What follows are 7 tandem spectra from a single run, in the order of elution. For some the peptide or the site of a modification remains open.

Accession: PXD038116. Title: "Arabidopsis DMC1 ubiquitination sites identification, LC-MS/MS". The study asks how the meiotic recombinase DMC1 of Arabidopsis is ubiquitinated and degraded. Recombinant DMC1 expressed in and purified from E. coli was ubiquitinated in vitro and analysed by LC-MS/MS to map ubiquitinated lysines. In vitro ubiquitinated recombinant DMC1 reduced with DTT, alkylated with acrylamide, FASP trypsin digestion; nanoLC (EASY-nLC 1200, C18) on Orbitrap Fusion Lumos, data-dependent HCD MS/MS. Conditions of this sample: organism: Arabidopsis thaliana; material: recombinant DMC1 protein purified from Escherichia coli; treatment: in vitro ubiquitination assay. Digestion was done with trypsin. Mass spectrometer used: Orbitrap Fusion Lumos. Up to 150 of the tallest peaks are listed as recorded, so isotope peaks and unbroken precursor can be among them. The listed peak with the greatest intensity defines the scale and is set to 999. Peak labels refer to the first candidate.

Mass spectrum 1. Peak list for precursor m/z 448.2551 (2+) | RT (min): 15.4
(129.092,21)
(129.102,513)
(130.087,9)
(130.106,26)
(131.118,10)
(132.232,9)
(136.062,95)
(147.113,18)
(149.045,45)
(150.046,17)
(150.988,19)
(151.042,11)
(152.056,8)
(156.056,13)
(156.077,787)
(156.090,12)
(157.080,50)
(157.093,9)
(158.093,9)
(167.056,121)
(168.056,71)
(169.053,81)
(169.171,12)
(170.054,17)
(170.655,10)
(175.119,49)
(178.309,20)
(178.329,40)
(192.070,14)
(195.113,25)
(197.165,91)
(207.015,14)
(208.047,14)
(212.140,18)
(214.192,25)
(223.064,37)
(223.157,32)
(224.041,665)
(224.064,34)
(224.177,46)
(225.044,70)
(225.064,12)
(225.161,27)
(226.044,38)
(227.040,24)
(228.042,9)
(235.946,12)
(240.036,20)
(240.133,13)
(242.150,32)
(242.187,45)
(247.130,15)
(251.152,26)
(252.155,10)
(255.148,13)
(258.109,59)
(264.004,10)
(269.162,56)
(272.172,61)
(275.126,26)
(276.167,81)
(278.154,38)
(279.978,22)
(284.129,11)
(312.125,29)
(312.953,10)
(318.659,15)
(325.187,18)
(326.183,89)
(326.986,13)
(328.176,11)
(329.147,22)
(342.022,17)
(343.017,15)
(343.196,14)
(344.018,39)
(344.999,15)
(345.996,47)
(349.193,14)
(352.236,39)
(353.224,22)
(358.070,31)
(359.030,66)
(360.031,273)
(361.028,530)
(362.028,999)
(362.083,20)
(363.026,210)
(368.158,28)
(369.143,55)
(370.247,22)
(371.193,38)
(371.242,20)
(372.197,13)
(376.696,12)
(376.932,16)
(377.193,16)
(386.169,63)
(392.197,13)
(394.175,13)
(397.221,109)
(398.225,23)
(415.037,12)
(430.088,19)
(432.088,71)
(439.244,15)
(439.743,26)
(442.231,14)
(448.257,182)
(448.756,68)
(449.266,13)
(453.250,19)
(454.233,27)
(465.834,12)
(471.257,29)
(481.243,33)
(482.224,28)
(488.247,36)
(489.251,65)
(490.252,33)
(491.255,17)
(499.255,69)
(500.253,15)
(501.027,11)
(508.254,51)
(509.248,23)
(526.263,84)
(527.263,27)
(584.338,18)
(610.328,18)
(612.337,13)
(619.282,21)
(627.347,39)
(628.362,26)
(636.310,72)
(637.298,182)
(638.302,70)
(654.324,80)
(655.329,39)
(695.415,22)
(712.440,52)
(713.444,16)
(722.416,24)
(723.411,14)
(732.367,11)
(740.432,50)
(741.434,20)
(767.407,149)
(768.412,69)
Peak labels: y1 = 156.08, y1 13C = 157.08, a2 = 214.19, b2-18 = 224.18, b2-17 = 225.16, int(AGI) = 242.15, b2 = 242.19, y2-18 = 251.15, y2-18 13C = 252.16, int(EAG) = 258.11, y2 = 269.16, y6-18(2+) = 318.66, y3 = 326.18, int(QEA) = 329.15, b3-18 = 352.24, b3 = 370.25, int(LQE) = 371.19, int(LQE) 13C = 372.20, int(QEAG) = 386.17, y4 = 397.22, y4 13C = 398.23, precursor-17(2+) = 439.74, int(LQEA) = 442.23, precursor(2+) = 448.26, precursor(2+) 13C = 448.76, y5-18 = 508.25, y5 = 526.26, y5 13C = 527.26, b6 = 627.35, y6-18 = 636.31, y6-17 = 637.30, y6-17 13C = 638.30, y6 = 654.32, y6 13C = 655.33, a7 = 712.44, a7 13C = 713.44, b7-18 = 722.42, b7 = 740.43, b7 13C = 741.43, y7 = 767.41, y7 13C = 768.41
Leading candidate: KLQEAGIH - near certain, 99%
Modifications: none
Formula: C39H66N12O12
Theoretical neutral mass: 894.4923 Da
Error: +3.7 ppm
Share of listed intensity explained: 33%
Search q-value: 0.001
Cleavage: one end was not made by the enzyme
Order not fixed by the main ion series: none

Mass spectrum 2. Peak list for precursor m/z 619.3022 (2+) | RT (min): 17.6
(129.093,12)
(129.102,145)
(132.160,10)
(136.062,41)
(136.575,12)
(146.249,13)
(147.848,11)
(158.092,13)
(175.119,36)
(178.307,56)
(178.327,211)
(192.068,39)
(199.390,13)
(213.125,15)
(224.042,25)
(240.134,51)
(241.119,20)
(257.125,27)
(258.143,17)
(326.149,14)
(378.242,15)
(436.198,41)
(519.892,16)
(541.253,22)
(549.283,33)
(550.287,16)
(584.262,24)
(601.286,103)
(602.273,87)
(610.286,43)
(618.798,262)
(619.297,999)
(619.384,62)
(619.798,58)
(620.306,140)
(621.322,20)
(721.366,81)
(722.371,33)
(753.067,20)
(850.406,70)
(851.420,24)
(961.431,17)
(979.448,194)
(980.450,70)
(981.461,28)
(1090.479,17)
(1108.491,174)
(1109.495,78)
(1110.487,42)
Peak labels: y1-17 = 158.09, y1 = 175.12, b2-18 = 240.13, b2-17 = 241.12, b2 = 258.14, y3 = 436.20, y4 = 549.28, y4 13C = 550.29, precursor-17(2+) = 610.29, precursor(2+) = 618.80, precursor(2+) 13C = 619.30, precursor(2+) 13C2 = 619.80, y6 = 721.37, y6 13C = 722.37, y7 = 850.41, y8-18 = 961.43, y8 = 979.45, y8 13C = 980.45, y8 13C2 = 981.46, y9-18 = 1090.48, y9 = 1108.49, y9 13C = 1109.50
Leading candidate: KEEETALSC[+71.0371]R as its M+1 isotope - near certain, 99%
Modifications: propionamide on C9
Formula: C49H85N15O20S
Theoretical neutral mass: 1235.5816 Da
Share of listed intensity explained: 66%
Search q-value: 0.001
Order not fixed by the main ion series: T5-A6, S8-C9

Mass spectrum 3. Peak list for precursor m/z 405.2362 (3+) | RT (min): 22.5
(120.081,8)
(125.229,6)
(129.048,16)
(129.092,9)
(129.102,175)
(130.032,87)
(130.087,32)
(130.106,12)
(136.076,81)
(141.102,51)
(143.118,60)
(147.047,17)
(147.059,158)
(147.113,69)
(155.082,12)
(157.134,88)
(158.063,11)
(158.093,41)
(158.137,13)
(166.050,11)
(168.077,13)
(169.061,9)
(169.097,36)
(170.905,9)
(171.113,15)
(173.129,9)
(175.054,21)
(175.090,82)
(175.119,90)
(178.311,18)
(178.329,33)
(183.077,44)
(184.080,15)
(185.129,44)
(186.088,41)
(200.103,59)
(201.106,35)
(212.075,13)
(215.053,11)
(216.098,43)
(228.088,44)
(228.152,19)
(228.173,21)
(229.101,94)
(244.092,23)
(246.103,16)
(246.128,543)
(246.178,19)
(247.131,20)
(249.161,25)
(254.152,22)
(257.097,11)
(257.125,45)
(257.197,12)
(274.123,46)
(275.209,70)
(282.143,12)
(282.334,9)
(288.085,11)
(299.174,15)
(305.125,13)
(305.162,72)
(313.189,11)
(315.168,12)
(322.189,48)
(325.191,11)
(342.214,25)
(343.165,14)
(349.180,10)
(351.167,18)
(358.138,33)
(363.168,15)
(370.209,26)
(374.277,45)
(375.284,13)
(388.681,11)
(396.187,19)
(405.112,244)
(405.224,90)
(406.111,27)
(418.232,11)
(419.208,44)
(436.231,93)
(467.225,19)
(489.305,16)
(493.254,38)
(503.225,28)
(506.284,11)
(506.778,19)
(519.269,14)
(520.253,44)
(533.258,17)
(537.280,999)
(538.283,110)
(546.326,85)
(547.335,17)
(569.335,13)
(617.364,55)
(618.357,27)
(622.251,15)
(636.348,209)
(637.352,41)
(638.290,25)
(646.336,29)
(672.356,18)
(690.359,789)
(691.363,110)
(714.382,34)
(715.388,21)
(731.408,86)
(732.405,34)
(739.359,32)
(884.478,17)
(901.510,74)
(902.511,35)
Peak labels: y1-18 = 129.10, y1-17 = 130.09, y1-18 13C = 130.11, y1 = 147.11, a2 = 157.13, a2 13C = 158.14, b2 = 185.13, y2-18 = 257.20, y2 = 275.21, b3 = 313.19, a4 = 342.21, b4 = 370.21, y3 = 374.28, y3 13C = 375.28, y4 = 489.31, y10-18(2+) = 506.28, y10-17(2+) = 506.78, y5 = 546.33, y5 13C = 547.34, y6 = 617.36, y7-17 = 714.38, y7-17 13C = 715.39, y7 = 731.41, y7 13C = 732.41, y9 = 901.51, y9 13C = 902.51
Leading candidate: IAQGINAGDVKK - very likely, 90%
Modifications: none
Formula: C52H92N16O17
Theoretical neutral mass: 1212.6826 Da
Error: +3.4 ppm
Share of listed intensity explained: 17%
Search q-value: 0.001
Cleavage: one end was not made by the enzyme
Order not fixed by the main ion series: I1-A2

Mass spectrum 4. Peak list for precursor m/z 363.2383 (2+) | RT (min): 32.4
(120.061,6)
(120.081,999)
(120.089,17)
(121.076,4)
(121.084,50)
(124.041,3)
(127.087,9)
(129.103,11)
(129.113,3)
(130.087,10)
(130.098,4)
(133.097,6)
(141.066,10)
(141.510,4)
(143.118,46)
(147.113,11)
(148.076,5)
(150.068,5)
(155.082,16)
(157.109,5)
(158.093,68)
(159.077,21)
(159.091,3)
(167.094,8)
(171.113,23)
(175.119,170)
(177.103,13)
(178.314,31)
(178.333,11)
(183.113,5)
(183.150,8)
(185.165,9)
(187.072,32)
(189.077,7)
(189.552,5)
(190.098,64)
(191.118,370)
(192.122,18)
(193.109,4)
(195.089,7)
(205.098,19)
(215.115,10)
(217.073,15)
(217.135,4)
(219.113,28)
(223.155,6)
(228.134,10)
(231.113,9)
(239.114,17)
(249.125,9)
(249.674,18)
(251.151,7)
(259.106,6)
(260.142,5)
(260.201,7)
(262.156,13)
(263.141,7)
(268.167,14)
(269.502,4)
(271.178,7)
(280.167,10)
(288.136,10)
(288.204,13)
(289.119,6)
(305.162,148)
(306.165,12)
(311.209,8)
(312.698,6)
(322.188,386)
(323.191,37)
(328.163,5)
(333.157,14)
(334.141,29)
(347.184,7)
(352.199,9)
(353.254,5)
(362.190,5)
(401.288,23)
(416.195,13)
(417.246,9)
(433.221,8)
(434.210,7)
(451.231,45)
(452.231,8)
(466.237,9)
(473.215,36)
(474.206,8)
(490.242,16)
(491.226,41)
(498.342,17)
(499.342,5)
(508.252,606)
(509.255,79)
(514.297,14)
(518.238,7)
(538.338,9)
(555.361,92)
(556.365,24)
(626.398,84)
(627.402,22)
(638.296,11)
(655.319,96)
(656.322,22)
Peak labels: Imm-R = 129.11, a2 = 143.12, y1-18 = 157.11, y1-17 = 158.09, b2 = 171.11, y1 = 175.12, b3 = 228.13, y4(2+) = 249.67, y2-17 = 271.18, y2 = 288.20, y3 = 401.29, y4 = 498.34, y4 13C = 499.34, y5-17 = 538.34, y5 = 555.36, y5 13C = 556.37, y6 = 626.40, y6 13C = 627.40
Leading candidate: VAGPLLR - very likely, 90%
Modifications: none
Formula: C33H60N10O8
Theoretical neutral mass: 724.4596 Da
Error: +3.4 ppm
Share of listed intensity explained: 15%
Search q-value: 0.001
Order not fixed by the main ion series: none

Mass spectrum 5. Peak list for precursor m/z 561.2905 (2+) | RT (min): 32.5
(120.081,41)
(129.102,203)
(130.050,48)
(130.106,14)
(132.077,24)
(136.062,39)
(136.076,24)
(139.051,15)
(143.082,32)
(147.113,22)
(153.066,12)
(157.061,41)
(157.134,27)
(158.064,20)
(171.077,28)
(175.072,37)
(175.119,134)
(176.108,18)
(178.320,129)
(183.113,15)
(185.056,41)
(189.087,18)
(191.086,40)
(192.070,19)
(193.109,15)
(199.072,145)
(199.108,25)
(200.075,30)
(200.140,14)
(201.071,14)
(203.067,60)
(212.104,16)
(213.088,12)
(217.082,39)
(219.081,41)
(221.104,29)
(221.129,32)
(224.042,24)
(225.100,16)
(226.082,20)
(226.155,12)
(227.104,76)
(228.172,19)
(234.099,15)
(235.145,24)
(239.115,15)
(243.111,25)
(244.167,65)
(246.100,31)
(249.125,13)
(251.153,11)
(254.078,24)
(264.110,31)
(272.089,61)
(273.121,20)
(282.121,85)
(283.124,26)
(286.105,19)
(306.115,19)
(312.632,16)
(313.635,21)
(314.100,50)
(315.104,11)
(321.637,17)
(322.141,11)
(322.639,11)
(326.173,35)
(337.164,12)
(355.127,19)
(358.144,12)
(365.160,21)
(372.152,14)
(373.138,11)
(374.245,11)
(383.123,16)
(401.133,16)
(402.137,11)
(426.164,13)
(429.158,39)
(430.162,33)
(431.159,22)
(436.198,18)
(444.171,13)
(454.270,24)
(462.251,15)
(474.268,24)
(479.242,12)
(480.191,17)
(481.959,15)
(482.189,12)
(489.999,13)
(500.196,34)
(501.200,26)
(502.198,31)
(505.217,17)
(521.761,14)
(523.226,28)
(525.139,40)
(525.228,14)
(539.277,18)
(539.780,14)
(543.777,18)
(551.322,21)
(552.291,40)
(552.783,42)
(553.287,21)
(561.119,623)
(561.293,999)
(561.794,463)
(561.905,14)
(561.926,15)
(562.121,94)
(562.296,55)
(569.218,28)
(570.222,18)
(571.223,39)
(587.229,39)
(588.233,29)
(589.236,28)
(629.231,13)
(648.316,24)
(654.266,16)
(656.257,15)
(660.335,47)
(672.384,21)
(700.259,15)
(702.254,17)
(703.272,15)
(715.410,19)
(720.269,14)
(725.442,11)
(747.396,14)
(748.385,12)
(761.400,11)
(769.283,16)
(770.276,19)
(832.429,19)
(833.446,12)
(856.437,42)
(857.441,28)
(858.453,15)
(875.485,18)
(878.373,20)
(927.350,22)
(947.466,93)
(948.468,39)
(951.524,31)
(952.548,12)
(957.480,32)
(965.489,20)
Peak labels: Imm-F = 120.08, y1 = 175.12, a2 = 221.13, b2 = 249.13, y2-17 = 273.12, b4 = 462.25, y4 = 474.27, y9-17(2+) = 479.24, precursor-18(2+) = 552.29, precursor-17(2+) = 552.78, precursor-17(2+) 13C = 553.29, precursor(2+) = 561.29, precursor(2+) 13C = 561.79, b6 = 648.32, y6 = 660.34, b7 = 761.40, b8 = 832.43, y8-17 = 856.44, y8-17 13C = 857.44, b9 = 947.47, b9 13C = 948.47, y9-17 = 957.48
Leading candidate: FTGRGELADR - toss-up, 40%

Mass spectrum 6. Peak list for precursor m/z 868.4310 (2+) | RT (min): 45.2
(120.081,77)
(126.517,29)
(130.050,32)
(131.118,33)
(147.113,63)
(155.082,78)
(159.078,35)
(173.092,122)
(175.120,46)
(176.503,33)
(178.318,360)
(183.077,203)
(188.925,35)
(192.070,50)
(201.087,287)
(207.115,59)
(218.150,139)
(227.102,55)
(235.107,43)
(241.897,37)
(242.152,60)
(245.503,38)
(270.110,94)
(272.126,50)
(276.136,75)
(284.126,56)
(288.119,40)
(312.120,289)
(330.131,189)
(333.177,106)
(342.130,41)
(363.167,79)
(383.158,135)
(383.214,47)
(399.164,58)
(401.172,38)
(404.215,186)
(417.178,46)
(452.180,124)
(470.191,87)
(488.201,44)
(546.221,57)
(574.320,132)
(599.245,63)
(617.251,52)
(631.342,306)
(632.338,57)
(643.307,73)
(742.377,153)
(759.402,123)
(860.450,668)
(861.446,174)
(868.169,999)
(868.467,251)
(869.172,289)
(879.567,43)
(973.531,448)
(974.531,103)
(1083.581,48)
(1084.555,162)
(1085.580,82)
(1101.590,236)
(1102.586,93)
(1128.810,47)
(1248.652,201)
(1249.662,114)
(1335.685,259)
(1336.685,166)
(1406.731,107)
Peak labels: Imm-F = 120.08, y1 = 147.11, int(AS) = 159.08, a2 = 173.09, b2-18 = 183.08, b2 = 201.09, int(SF-28) = 207.12, y2 = 218.15, int(SF) = 235.11, int(QI) = 242.15, int(EAS-18) = 270.11, int(AEA) = 272.13, int(FQ) = 276.14, int(EAS) = 288.12, b3-18 = 312.12, b3 = 330.13, y3 = 333.18, int(SFQ) = 363.17, b4-18 = 383.16, b4 = 401.17, y4 = 404.22, b5-18 = 470.19, b5 = 488.20, y6 = 574.32, b6-18 = 617.25, y7 = 631.34, y8-17 = 742.38, y8 = 759.40, y9 = 860.45, y9 13C = 861.45, y10 = 973.53, y10 13C = 974.53, y11-18 = 1083.58, y11-17 = 1084.56, y11 = 1101.59, y11 13C = 1102.59, y12 = 1248.65, y12 13C = 1249.66, y13 = 1335.69, y13 13C = 1336.69, y14 = 1406.73
Leading candidate: EAEASFQITQGGIADAK - near certain, 99%
Modifications: none
Formula: C74H118N20O28
Theoretical neutral mass: 1734.8424 Da
Error: +2.9 ppm
Share of listed intensity explained: 66%
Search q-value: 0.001
Cleavage: one end was not made by the enzyme
Order not fixed by the main ion series: E1-A2, G12-I13

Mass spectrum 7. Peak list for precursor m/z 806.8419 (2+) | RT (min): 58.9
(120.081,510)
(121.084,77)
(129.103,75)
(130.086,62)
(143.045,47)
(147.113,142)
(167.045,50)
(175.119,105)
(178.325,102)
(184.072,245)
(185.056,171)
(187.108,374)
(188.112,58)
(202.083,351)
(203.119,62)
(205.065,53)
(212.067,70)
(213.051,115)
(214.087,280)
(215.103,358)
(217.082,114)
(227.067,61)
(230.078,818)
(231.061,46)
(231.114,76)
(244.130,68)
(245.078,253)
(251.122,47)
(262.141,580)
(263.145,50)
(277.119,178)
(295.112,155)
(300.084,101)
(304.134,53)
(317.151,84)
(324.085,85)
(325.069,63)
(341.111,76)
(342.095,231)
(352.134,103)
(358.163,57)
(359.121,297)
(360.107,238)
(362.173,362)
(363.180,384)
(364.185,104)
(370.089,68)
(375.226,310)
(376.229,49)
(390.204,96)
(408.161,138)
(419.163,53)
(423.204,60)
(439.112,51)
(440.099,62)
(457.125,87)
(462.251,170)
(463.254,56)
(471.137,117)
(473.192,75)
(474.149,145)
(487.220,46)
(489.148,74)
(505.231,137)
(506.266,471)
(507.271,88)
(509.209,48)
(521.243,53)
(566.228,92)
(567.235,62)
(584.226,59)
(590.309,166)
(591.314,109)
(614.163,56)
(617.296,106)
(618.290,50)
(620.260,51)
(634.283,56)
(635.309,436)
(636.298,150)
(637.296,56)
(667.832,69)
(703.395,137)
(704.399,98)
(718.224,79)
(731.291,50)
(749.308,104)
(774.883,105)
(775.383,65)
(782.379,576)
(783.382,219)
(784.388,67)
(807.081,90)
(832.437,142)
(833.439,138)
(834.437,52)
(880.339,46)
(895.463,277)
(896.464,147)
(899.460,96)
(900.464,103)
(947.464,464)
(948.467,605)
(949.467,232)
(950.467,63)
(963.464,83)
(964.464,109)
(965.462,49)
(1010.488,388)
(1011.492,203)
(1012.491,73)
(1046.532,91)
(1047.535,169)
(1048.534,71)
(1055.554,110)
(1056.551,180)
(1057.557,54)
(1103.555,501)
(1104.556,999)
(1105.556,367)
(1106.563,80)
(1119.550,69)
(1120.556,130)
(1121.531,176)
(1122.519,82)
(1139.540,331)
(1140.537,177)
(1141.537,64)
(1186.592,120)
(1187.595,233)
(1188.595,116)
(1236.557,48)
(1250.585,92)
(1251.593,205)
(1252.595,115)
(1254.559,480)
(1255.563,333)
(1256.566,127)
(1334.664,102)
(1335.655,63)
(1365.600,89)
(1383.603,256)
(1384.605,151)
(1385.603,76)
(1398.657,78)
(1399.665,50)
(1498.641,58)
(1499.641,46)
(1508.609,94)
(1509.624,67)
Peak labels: Imm-F = 120.08, Imm-F 13C = 121.08, y1-18 = 129.10, y1-17 = 130.09, y1 = 147.11, a2 = 202.08, b2-18 = 212.07, b2-17 = 213.05, int(DE-28) = 217.08, int(DE-18) = 227.07, b2 = 230.08, y2-18 = 244.13, int(DE) = 245.08, y2 = 262.14, y2 13C = 263.15, int(FE) = 277.12, b3-18 = 341.11, b3-17 = 342.10, int(EDL) = 358.16, b3 = 359.12, int(DED) = 360.11, y3 = 375.23, y3 13C = 376.23, int(LFE) = 390.20, int(FEM) = 408.16, b4-17 = 457.13, int(DEDL) = 473.19, b4 = 474.15, int(DEDE) = 489.15, int(EDLF) = 505.23, y4 = 506.27, y4 13C = 507.27, int(LFEM) = 521.24, y5-18 = 617.30, y5 = 635.31, b6 = 718.22, y6 = 782.38, y6 13C = 783.38, y6 13C2 = 784.39, y7 = 895.46, y7 13C = 896.46, y8 = 1010.49, y8 13C = 1011.49, y8 13C2 = 1012.49, y9-18 = 1121.53, y9 = 1139.54, y9 13C = 1140.54, y9 13C2 = 1141.54, y10-18 = 1236.56, y10 = 1254.56, y10 13C = 1255.56, y10 13C2 = 1256.57, y11-18 = 1365.60, y11 = 1383.60, y11 13C = 1384.61, y11 13C2 = 1385.60, y12 = 1498.64, y12 13C = 1499.64
Leading candidate: NDEDEDLFEMIDK - near certain, 99%
Modifications: none
Formula: C67H101N15O29S
Theoretical neutral mass: 1611.6610 Da
Error: +5.1 ppm
Share of listed intensity explained: 47%
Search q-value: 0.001
Cleavage: one end was not made by the enzyme
Order not fixed by the main ion series: none